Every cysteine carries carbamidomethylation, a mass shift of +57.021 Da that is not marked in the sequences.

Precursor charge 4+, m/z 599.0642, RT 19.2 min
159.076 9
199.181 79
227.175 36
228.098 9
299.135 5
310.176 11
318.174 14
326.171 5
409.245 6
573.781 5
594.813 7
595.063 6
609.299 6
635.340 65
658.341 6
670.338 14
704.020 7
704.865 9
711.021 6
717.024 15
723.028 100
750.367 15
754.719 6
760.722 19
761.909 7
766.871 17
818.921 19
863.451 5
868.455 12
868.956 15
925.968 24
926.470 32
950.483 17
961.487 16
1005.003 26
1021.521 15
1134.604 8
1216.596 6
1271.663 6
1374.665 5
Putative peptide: LLGTSADVDIHHLASLDPEVYK
Confidence in the match: 99%
Could also be: -
PTMs: none | Molecular formula: C107H169N27O35 | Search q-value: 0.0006 | Source protein: Ubiquitin-protein ligase E3C (UBE3C, Q15386) | Protein's organism: Homo sapiens | Residues the ladder does not order: D9-I10, P18-E19, Y21-K22
Fragment assignments:
| m/z | ion |
|---|---|
| 159.076 | int. GT |
| 199.181 | a2 |
| 227.175 | b2 |
| 310.176 | y2 |
| 318.174 | y5^2+ |
| 326.171 | int. LDP |
| 409.245 | y3 |
| 594.813 | parent-17^4+ |
| 595.063 | parent-17^4+ M+1 |
| 635.340 | y5 |
| 658.341 | b7 |
| 670.338 | y18^3+ |
| 704.020 | y19^3+ |
| 704.865 | y12^2+ |
| 723.028 | y20^3+ |
| 750.367 | y6 |
| 760.722 | y21^3+ |
| 818.921 | y14^2+ |
| 863.451 | y7 |
| 868.455 | y15^2+ |
| 868.956 | y15^2+ M+1 |
| 925.968 | y16^2+ |
| 926.470 | y16^2+ M+1 |
| 950.483 | y8 |
| 961.487 | y17^2+ |
| 1005.003 | y18^2+ |
| 1021.521 | y9 |
| 1134.604 | y10 |
| 1271.663 | y11 |

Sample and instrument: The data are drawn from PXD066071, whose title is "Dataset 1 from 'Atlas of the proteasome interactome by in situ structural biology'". The sample analysed here came from Homo sapiens. Recorded for this sample: treatment: in situ SDA crosslinking with UV; fraction: SEC fraction 5. The enzyme used for digestion was trypsin. MS used: Orbitrap Eclipse.